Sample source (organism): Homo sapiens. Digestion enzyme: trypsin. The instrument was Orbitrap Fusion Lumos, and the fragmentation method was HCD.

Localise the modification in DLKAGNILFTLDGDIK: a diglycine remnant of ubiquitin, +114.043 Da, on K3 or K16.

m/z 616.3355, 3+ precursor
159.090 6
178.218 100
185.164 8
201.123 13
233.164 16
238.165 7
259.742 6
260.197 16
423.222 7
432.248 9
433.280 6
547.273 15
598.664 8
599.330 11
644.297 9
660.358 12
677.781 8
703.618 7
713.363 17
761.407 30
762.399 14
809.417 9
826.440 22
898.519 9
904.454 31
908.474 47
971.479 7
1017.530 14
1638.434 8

Localized to K3: DLK[+114.0429]AGNILFTLDGDIK. Compatible with y7 at 761.407, b7 at 826.440 and y8 at 908.474: K3. Not compatible: K16.

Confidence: 0.99
Ions assigned:
201.12,a2
260.20,y2
432.25,y4
547.27,y5
660.36,y6
713.36,b6
761.41,y7
809.42,b7-NH3
826.44,b7
908.47,y8